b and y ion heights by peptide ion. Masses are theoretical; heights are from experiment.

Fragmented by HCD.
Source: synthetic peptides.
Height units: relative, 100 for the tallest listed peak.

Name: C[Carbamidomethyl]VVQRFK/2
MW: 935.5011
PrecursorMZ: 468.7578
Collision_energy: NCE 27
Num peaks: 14
147.113 21 y1
260.106 37 b2
294.181 3 y2
322.171 4 b5 2+
339.208 6 y5 2+
359.175 7 b3
388.742 6 y6 2+
395.705 3 b6 2+
450.282 9 y3
578.341 28 y4
643.334 5 b5
677.409 100 y5
776.478 8 y6
790.403 7 b6

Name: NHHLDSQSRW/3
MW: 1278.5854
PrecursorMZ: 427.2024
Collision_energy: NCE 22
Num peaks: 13
251.630 9 b4 2+
309.143 100 b5 2+
332.164 9 y5 2+
352.659 27 b6 2+
389.168 45 b3
416.688 18 b7 2+
448.230 73 y3
514.749 18 y8 2+
576.289 27 y4
583.279 18 y9 2+
617.279 9 b5
663.321 55 y5
778.348 27 y6

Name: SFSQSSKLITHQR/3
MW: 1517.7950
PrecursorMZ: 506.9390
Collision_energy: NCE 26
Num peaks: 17
175.119 2 y1
235.108 15 b2
271.146 2 y4 2+
303.178 2 y2
322.140 2 b3
440.236 5 y3
448.277 2 y7 2+
491.793 3 y8 2+
535.309 13 y9 2+
541.284 13 y4
599.339 8 y10 2+
642.855 100 y11 2+
654.368 5 y5
716.389 4 y12 2+
752.357 1 b7
767.452 3 y6
865.441 4 b8

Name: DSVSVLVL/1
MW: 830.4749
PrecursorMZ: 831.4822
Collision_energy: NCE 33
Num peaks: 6
203.066 45 b2
231.170 45 y2
302.135 85 b3
389.167 100 b4
488.235 85 b5
601.319 80 b6

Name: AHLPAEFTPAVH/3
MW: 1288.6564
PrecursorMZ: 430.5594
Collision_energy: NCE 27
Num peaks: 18
156.077 52 y1
209.103 27 b2
212.121 29 y4 2+
255.145 18 y2
262.645 8 y5 2+
310.164 2 b6 2+
322.187 50 b3
326.182 10 y3
383.698 3 b7 2+
419.240 4 b4
423.235 100 y4
434.222 7 b8 2+
490.277 25 b5
524.283 19 y5
619.320 55 b6
671.351 8 y6
766.388 31 b7
867.436 2 b8

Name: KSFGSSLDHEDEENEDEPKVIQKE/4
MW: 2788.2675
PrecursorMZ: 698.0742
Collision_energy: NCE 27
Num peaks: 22
148.060 60 y1
276.155 80 y2
421.261 80 y7 2+
480.233 20 b9 2+
544.754 40 b10 2+
602.267 20 b11 2+
656.632 40 y16 3+
666.789 20 b12 2+
731.310 40 b13 2+
758.333 20 b20 3+
788.332 40 b14 2+
796.028 40 b21 3+
809.698 20 y21 3+
822.399 20 b8
838.714 20 b22 3+
841.514 40 y7
851.394 40 y14 2+
858.721 60 y22 3+
887.731 100 y23 3+
910.366 60 b16 2+
915.916 20 y15 2+
974.888 60 b17 2+

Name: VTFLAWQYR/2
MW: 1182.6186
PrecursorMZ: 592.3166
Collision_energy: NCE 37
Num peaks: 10
175.119 18 y1
201.123 17 b2
338.182 10 y2
348.192 3 b3
466.241 14 y3
652.320 51 y4
723.357 100 y5
836.441 53 y6
983.510 49 y7
1084.557 15 y8

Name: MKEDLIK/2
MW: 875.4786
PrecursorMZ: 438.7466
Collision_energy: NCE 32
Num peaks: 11
147.113 74 y1
260.143 14 b2
260.197 26 y2
373.226 33 y6 2+
373.281 22 y3
389.185 8 b3
488.308 19 y4
504.212 12 b4
617.350 100 y5
730.380 6 b6
745.445 85 y6

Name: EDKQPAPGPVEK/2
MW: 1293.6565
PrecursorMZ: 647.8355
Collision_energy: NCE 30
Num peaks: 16
147.113 4 y1
276.155 4 y2
313.679 2 y6 2+
373.172 9 b3
472.277 4 y4
501.230 29 b4
525.801 9 y10 2+
529.298 3 y5
583.314 4 y11 2+
626.351 50 y6
669.320 3 b6
697.388 6 y7
794.441 100 y8
922.499 5 y9
1019.516 2 b10
1148.558 1 b11

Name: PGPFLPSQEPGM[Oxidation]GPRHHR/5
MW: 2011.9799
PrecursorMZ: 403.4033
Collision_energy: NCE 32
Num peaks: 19
155.081 61 b2
156.593 3 y2 2+
175.119 71 y1
225.122 4 y3 2+
252.134 29 b3
312.178 15 y2
351.699 11 y5 2+
354.179 24 y9 3+
380.210 42 y6 2+
399.203 100 b4
449.237 15 y3
453.727 12 y7 2+
482.238 36 y8 2+
501.241 4 y13 3+
512.287 58 b5
530.765 85 y9 2+
595.286 14 y10 2+
659.315 10 y11 2+
702.831 18 y12 2+